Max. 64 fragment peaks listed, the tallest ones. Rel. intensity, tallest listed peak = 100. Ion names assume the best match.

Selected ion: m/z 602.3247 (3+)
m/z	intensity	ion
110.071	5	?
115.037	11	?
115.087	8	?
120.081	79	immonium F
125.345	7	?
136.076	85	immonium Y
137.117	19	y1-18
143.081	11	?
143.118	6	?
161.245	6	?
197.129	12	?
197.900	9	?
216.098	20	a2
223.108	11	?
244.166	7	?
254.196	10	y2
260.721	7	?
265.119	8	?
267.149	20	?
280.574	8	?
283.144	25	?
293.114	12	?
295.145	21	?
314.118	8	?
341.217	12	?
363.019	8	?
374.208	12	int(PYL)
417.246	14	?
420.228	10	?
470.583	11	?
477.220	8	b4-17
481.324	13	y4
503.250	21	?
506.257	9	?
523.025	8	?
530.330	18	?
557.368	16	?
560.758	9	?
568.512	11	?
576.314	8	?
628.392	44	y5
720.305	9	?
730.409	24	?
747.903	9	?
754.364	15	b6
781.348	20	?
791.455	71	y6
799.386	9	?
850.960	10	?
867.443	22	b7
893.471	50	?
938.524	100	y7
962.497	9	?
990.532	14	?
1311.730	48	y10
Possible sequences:
* NENK(+8)PYLFYFNIVK(+8) (99%)
PTMs: a heavy SILAC label on K4 and a heavy SILAC label on K14 | Error: -0.4 ppm | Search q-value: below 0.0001 | Protein match: Choline transporter-like protein 2 (SLC44A2, Q8IWA5) | Position in protein: 81-94 | Neutral mass: 1803.952 Da | Order taken from the database: N1-K4, P5-Y6, N11-I12, V13-K14

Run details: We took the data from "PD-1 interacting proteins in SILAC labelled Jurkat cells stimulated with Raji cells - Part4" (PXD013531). Sample source (organism): Homo sapiens. The digest was prepared with trypsin. These spectra were measured on Orbitrap Fusion Lumos. Processing: isotope clusters collapsed and converted to charge 1; other peaks left as measured.